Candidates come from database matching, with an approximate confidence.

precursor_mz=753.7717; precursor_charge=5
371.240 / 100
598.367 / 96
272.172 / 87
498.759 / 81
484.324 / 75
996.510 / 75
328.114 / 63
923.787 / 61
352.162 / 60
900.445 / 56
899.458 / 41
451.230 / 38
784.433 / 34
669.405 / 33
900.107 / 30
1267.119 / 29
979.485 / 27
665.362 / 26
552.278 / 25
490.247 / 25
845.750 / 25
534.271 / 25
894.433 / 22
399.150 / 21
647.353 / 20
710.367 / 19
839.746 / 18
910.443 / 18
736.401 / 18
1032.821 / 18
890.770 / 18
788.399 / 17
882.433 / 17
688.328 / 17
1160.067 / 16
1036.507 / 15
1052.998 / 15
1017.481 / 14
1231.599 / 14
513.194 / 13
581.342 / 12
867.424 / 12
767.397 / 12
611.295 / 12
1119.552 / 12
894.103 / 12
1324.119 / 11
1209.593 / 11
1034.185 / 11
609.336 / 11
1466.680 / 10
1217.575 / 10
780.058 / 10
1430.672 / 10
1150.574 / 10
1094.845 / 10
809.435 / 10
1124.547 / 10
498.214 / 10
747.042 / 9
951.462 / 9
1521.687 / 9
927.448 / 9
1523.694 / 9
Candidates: no peptide assigned

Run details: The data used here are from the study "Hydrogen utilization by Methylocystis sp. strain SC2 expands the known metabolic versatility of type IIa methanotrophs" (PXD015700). The biological material was derived from Methylocystis hydrogenophila. Conditions of this sample: strain: SC2; material: cells. Digest: trypsin. The measurements were made on Q Exactive.